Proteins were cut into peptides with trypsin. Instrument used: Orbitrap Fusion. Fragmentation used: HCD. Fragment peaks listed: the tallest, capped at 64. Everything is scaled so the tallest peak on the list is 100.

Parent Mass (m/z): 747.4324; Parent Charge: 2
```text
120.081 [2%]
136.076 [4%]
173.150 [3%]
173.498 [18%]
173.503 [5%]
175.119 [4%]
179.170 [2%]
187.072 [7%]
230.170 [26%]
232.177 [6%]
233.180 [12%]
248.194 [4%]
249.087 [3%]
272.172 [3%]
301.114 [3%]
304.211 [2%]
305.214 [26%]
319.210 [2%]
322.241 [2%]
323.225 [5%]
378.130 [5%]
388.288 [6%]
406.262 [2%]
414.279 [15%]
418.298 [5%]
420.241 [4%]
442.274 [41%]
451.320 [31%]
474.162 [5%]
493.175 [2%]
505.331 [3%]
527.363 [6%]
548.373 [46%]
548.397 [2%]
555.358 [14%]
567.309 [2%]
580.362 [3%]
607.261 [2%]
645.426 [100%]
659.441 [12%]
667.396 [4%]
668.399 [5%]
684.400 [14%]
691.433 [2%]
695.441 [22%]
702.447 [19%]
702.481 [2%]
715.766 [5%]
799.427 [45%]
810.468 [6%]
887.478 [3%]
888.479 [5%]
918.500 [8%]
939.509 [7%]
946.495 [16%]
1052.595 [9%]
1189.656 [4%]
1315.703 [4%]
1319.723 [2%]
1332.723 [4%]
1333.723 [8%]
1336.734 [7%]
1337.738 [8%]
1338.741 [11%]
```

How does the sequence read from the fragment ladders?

The precursor ion at m/z 747.4324 carries charge 2+, so its neutral mass is 1492.850 Da.

y series from the C-terminal end, starting value H2O + H+ (19.018):
y1 451.320: +432.302 = K(+304.21)
y2 548.373: +97.053 = P
y3 695.441: +147.068 = F
y4 810.468: +115.027 = D
y5 939.509: +129.041 = E
y6 1052.595: +113.086 = L/I
Final y -> MH+: 441.26 = H with the terminal +304.21

Beginning at a proton (1.007), read the b ions from the N-terminus:
b1 442.274: +441.267 = H with the terminal +304.21
b2 555.358: +113.084 = L/I
b3 684.400: +129.042 = E
b4 799.427: +115.027 = D
b5 946.495: +147.068 = F
Subtract the last b ion from the whole peptide (MH+, less water): 529.35 = a gap consistent with K(+304.21) + P

With a calculated mass of 1492.854 Da, [TMTpro]-HLEDFPK[TMTpro] is the matched peptide. Caveat: nothing in these steps tells L from I.

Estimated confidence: confident
Assignments: {"120.08": "immonium F", "305.21": "whole tag", "414.28": "a(1)", "442.27": "b(1)", "451.32": "y(1)", "527.36": "a(2)", "548.37": "y(2)", "555.36": "b(2)", "684.40": "b(3)", "695.44": "y(3)", "799.43": "b(4)", "810.47": "y(4)", "918.50": "a(5)", "939.51": "y(5)", "946.50": "b(5)", "1052.60": "y(6)"}